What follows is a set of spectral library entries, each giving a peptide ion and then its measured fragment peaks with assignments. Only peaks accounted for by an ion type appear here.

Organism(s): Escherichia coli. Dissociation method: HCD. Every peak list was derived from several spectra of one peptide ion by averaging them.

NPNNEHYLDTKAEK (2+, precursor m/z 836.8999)
129.102 92 y(1)-H2O+
130.086 18 y(1)-NH3+
147.112 67 y(1)+
212.102 42 b(2)+
230.149 32 int. TK
258.143 55 y(2)-H2O+
276.153 42 y(2)+
308.136 30 b(3)-H2O+
309.116 28 b(3)-NH3+
347.192 87 y(3)+
440.194 27 b(4)+
576.333 100 y(5)+
691.359 28 y(6)+
706.281 20 b(6)+
771.355 23 y(13)-NH3++
779.877 33 y(13)++
804.444 32 y(7)+
827.884 26 precursor-H2O++
828.391 54 precursor-NH3++
852.326 27 b(7)-NH3+
869.343 23 b(7)+
967.501 41 y(8)+
1087.551 22 y(9)-NH3+
1097.463 33 b(9)+
1104.563 56 y(9)+
1347.657 25 y(11)+
Confidence in the match: 99%

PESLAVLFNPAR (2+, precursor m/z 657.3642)
173.128 3 int. SL-CO
175.120 13 y(1)+
199.073 2 int. ES-H2O
199.108 60 a(2)+
201.124 2 int. SL
217.083 2 int. ES
227.103 74 b(2)+
254.152 2 int. SLA-H2O
272.160 6 int. SLA
296.124 21 b(3)-H2O+
314.135 60 b(3)+
326.182 7 y(3)-NH3+
343.208 17 y(3)+
371.229 6 int. SLAV
399.223 15 a(4)+
409.209 15 b(4)-H2O+
427.219 17 b(4)+
440.224 4 y(4)-NH3+
457.250 16 y(4)+
470.260 18 a(5)+
480.245 13 b(5)-H2O+
498.255 29 b(5)+
569.328 5 a(6)+
579.310 4 b(6)-H2O+
597.324 13 b(6)+
604.320 53 y(5)+
648.356 8 precursor-H2O++
700.380 3 y(6)-NH3+
710.403 5 b(7)+
717.404 88 y(6)+
816.474 87 y(7)+
887.509 91 y(8)+
1000.591 23 y(9)+
1001.608 11 y(9)+ 13C
1087.625 100 y(10)+
1198.658 3 y(11)-H2O+
1216.667 24 y(11)+
Confidence in the match: 99%